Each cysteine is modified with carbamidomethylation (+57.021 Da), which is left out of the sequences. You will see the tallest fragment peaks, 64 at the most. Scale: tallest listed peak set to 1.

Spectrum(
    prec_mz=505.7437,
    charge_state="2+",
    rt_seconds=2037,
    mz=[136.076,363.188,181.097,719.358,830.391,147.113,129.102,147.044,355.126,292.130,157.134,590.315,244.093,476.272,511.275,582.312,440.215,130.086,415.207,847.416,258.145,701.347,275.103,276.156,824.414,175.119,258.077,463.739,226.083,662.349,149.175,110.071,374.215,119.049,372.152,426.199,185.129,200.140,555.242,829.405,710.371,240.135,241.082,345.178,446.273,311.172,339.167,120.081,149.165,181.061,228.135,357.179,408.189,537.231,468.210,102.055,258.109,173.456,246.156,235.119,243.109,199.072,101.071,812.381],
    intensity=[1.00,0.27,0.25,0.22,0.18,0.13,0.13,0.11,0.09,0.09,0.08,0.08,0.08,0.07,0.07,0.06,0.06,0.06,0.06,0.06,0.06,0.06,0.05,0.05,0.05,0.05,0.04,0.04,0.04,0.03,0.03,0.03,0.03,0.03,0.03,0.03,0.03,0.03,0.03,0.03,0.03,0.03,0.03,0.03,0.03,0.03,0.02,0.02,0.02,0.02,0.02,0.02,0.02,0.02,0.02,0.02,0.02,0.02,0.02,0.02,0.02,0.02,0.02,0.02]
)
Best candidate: YQENISEK
Estimated confidence: 0.99
Modified residues: none; Elemental formula: C43H67N11O17; Calculated mass: 1009.4716 Da; Explained intensity: 65%; Protein match: Polyprenyl synthetase (HMPREF0397_1654, D5REL9); Precursor neutral mass: 1009.473 Da; Stretches of unproven order: none
What each peak is: 101.071 imm Q, 102.055 imm E, 129.102 y1-18, 130.086 y1-17, 136.076 imm Y, 147.113 y1, 200.140 internal NI-28, 226.083 internal EN-18, 228.135 internal NI, 244.093 internal EN, 258.109 internal QE, 258.145 y2-18, 275.103 b2-17, 276.156 y2, 292.130 b2, 339.167 internal ENI-18, 345.178 y3-18, 357.179 internal ENI, 363.188 y3, 372.152 internal QEN, 415.207 y7-18^2, 476.272 y4, 590.315 y5, 701.347 y6-18, 719.358 y6, 829.405 y7-18, 830.391 y7-17, 847.416 y7

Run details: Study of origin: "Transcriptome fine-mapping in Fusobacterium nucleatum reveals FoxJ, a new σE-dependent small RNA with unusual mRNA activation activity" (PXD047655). This sample is of Fusobacterium nucleatum subsp. nucleatum ATCC 23726 origin. Sample details: strain: ATCC 23726; material: cells; genome: NZ_CP028109.1. Protease: trypsin. The spectra come from Orbitrap Fusion, and fragmentation was by HCD.